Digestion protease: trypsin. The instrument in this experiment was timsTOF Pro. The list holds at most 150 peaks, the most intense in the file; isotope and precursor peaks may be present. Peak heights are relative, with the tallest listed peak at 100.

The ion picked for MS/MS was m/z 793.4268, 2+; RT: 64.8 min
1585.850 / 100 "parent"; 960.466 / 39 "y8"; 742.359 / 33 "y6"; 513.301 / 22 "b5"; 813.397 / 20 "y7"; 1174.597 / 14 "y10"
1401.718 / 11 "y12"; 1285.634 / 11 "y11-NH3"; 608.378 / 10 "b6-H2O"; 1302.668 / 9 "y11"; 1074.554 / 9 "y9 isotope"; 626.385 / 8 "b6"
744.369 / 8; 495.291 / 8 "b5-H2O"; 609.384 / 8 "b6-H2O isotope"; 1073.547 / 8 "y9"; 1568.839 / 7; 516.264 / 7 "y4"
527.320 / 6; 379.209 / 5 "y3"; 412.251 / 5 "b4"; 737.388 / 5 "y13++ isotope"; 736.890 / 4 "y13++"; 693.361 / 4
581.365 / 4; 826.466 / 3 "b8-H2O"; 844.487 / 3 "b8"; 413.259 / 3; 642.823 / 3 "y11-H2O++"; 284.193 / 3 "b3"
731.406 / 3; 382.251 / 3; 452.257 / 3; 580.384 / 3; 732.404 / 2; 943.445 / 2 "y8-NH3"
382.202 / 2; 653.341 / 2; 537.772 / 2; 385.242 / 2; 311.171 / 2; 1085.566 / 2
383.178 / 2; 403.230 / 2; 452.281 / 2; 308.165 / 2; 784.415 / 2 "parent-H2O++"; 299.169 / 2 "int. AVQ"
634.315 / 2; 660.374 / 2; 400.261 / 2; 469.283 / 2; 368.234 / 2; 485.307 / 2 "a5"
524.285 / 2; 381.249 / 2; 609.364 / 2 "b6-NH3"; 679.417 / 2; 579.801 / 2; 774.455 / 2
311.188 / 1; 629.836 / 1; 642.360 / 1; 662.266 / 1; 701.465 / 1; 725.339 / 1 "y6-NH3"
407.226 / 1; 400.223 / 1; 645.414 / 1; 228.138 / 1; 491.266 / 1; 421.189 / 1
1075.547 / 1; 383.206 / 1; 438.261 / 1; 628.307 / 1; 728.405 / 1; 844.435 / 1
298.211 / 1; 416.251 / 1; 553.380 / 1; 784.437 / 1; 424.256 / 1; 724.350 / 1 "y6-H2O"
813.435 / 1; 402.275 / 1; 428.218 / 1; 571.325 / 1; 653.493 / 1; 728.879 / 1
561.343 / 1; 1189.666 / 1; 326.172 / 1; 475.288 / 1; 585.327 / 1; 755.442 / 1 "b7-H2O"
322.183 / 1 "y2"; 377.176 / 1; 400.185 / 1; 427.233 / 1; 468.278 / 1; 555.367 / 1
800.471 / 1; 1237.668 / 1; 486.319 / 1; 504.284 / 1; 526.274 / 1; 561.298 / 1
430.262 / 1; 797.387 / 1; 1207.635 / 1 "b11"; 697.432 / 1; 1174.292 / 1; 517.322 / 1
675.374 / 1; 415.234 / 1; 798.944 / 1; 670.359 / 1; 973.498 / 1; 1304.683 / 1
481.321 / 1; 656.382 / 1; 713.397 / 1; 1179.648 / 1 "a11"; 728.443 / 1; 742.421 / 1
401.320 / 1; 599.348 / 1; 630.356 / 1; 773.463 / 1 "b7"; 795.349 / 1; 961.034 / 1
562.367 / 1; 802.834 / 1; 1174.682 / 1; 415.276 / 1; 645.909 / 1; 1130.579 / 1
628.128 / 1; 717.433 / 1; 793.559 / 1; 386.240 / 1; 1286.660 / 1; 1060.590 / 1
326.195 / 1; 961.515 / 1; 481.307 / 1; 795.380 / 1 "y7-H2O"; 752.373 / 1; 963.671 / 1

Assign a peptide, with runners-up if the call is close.
IAVQTIFAPEHGFR
Certainty: firm, 99%
Next best: none found

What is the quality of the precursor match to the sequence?
Theory gives m/z 793.4279; the error is then -1.4 ppm.